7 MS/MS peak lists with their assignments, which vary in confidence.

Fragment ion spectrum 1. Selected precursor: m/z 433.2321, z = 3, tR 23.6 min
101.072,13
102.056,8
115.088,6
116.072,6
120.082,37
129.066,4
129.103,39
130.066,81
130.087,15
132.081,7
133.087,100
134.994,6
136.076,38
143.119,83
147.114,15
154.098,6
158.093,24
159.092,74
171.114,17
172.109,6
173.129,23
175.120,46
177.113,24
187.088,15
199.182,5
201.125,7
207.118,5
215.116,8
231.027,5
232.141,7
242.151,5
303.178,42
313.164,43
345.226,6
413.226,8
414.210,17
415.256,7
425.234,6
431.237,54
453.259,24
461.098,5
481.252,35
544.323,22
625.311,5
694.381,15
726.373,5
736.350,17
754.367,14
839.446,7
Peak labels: 175.120 y1; 232.141 y2; 303.178 y3; 431.237 y4; 544.323 y5; 313.164 b2; 481.252 b4; 754.367 b6; 158.093 y1-NH3; 215.116 y2-NH3; 413.226 y4-H2O; 414.210 y4-NH3; 736.350 b6-H2O; 453.259 a4; 726.373 a6; 101.072 immonium Q; 159.092 immonium W
Potential peptides:
#1 [+42.0106]-RNPAWSLQAGR (prob. 85%)
Modified residues: acetylation on the N-terminus | Precursor neutral mass: 1296.674 Da

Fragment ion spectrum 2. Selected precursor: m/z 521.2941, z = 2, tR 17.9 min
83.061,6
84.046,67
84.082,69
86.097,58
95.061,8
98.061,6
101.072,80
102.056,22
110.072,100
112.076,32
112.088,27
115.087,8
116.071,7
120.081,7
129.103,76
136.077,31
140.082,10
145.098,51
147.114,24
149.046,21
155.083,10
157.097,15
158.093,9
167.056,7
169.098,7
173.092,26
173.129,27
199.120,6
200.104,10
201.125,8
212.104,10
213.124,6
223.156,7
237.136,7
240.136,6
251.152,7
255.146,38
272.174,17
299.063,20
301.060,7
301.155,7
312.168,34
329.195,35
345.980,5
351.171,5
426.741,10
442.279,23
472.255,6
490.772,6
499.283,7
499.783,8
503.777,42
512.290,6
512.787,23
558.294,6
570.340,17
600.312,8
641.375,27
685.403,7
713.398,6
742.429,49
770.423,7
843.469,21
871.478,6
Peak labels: 272.174 y2; 329.195 y3; 442.279 y4; 570.340 y5; 641.375 y6; 742.429 y7; 843.469 y8; 199.120 b1; 472.255 b4; 600.312 b5; 713.398 b6; 770.423 b7; 158.093 y1-NH3; 255.146 y2-NH3; 312.168 y3-NH3; 685.403 a6; 512.290 prec-H2O++; 512.787 prec-NH3++; 301.155 TAQ internal; 84.046 immonium Q-NH3; 86.097 immonium L/I; 101.072 immonium Q; 112.088 immonium R-NH3
Potential peptides:
#1 [+42.0106]-RTTAQLGPR (prob. 85%)
Modified residues: acetylation on the N-terminus | Precursor neutral mass: 1040.574 Da

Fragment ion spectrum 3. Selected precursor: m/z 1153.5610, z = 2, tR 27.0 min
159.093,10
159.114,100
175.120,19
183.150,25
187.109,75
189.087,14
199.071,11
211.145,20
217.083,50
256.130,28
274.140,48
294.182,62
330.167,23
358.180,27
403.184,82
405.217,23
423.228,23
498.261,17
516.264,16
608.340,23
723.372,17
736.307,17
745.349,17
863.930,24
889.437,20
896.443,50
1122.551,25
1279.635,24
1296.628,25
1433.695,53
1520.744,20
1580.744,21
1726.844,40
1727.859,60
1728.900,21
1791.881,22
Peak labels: 294.182 y2; 423.228 y3; 608.340 y5; 1296.628 y10; 1433.695 y11; 1580.744 y12; 187.109 b2; 274.140 b3; 403.184 b4; 516.264 b5; 405.217 y3-H2O; 256.130 b3-H2O; 498.261 b5-H2O; 1520.744 b13-CH4SO; 159.114 a2; 183.150 LP-CO internal; 189.087 SE-CO internal; 199.071 SE-H2O internal; 211.145 LP internal; 217.083 SE internal; 330.167 SEL internal; 358.180 PIM[+15.9949] internal; 159.093 immonium W
Potential peptides:
#1 SVSELPIM[+15.9949]HQDW[+31.9898]LNGKEFK (prob. 80%)
Precursor neutral mass: 2305.107 Da

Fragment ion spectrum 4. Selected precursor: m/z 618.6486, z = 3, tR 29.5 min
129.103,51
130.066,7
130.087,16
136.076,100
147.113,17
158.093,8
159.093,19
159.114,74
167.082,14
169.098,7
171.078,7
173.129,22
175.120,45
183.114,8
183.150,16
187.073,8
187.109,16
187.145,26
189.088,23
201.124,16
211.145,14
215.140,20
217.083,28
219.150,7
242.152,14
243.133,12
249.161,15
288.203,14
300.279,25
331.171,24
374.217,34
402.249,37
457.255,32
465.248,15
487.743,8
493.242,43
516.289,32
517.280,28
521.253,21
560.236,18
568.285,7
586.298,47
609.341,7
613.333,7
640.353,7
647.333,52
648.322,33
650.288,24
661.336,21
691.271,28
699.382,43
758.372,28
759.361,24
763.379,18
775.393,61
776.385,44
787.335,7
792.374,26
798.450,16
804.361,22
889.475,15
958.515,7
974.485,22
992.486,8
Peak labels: 175.120 y1; 374.217 y4; 521.253 y5; 763.379 y7; 493.242 b4; 661.336 b6; 331.171 b6++; 792.374 b7; 992.486 b9; 158.093 y1-NH3; 457.255 y5-CH4SO; 586.298 y6-CH4SO; 699.382 y7-CH4SO; 798.450 y8-CH4SO; 974.485 b9-H2O; 487.743 b9-H2O++; 465.248 a4
Potential peptides:
#1 [+26.0157]-LDTHPAMVTVLEM[+15.9949]GAAR (prob. 85%)
Modified residues: an acetaldehyde adduct on the N-terminus and oxidation on M13 | Precursor neutral mass: 1852.924 Da

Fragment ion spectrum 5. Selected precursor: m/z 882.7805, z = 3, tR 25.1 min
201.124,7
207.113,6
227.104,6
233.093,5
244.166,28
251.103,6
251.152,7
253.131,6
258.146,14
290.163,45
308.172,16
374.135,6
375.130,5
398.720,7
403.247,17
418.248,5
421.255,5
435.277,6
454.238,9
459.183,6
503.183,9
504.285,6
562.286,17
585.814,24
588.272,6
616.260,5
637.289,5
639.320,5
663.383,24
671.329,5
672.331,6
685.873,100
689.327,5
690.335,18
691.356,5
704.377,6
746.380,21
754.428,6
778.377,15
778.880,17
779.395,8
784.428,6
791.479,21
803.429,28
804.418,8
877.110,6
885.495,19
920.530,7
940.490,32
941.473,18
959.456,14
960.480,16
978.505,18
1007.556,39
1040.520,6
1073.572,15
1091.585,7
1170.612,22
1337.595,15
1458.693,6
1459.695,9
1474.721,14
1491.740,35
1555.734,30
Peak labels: 562.286 y5; 690.335 y6; 803.429 y7; 940.490 y8; 1458.693 y12; 1555.734 y13; 778.377 y13++; 308.172 b2; 421.255 b3; 779.395 b7; 454.238 b8++; 978.505 b9; 1091.585 b10; 258.146 y2-H2O; 672.331 y6-H2O; 1491.740 y13-CH4SO; 746.380 y13-CH4SO++; 290.163 b2-H2O; 403.247 b3-H2O; 704.377 b6-H2O; 960.480 b9-H2O; 1073.572 b10-H2O; 1170.612 b11-H2O; 585.814 b11-H2O++; 877.110 prec-NH3+++; 227.104 PE internal; 251.152 IH internal; 503.183 PEM[+15.9949]E internal; 778.880 y13++ 13C; 1459.695 y12 13C
Potential peptides:
#1 [+42.0106]-HKLVSDGQALPEM[+15.9949]EIHLQTNAEK (prob. 85%)
Modified residues: acetylation on the N-terminus and oxidation on M13 | Precursor neutral mass: 2645.320 Da

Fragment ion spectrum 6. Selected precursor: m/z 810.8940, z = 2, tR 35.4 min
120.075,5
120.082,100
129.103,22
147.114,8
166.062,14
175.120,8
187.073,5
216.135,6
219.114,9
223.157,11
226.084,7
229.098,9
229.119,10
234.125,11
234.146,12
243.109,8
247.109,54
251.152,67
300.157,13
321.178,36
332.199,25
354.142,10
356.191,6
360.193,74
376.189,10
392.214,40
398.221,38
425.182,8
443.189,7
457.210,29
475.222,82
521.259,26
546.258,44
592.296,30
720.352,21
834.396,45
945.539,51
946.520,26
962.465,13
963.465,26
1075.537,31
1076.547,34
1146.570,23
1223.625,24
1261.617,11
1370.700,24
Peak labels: 147.114 y1; 234.146 y2; 321.178 y3; 392.214 y4; 521.259 y5; 592.296 y6; 720.352 y7; 834.396 y8; 962.465 y9; 1075.537 y10; 1146.570 y11; 1261.617 y12; 247.109 b2; 360.193 b3; 475.222 b4; 546.258 b5; 129.103 y1-H2O; 216.135 y2-H2O; 229.098 b2-H2O; 457.210 b4-H2O; 219.114 a2; 332.199 a3; 187.073 DA internal; 229.119 LD internal; 243.109 QN internal; 300.157 LDA internal; 376.189 FLD internal; 443.189 NQAE internal; 120.082 immonium F; 1076.547 y10 13C
Potential peptides:
#1 [+27.9949]-AFLDALQNQAEASSK (prob. 90%)
Modified residues: formylation on the N-terminus | Precursor neutral mass: 1619.773 Da

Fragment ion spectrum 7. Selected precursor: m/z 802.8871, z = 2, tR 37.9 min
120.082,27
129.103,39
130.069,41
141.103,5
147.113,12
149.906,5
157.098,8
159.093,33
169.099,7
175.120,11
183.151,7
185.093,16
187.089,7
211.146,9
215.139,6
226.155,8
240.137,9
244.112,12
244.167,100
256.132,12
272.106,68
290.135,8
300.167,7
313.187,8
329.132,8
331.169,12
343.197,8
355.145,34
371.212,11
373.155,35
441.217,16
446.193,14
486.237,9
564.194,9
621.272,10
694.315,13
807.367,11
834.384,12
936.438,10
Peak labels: 147.113 y1; 244.167 y2; 621.272 y5; 807.367 y6; 272.106 b2; 373.155 b3; 486.237 b4; 129.103 y1-H2O; 226.155 y2-H2O; 355.145 b3-H2O; 130.069 a1; 244.112 a2; 215.139 TL internal; 313.187 LQA internal; 343.197 TLQ internal; 564.194 WMMD internal; 159.093 immonium W
Potential peptides:
#1 [+26.0157]-MNTLQAIWMMDPK (prob. 85%)
Modified residues: an acetaldehyde adduct on the N-terminus | Precursor neutral mass: 1603.760 Da

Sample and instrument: The sample was obtained from Homo sapiens. The study maps the interactome of the mitochondrial HSP90 paralog TRAP1 in HEK293T cells to see how its ATPase activity affects binding to mitochondrial proteins. Wild-type TRAP1 and ATPase mutants (low-activity E115A/R402A, hyperactive ΔStrap), plus GST-tagged TRAP1 and GST alone, were used as baits on mitochondrial lysates. Triplicate pull-downs were compared with duplicate controls. enzyme=trypsin. Instrument: Q Exactive (fragmentation by HCD).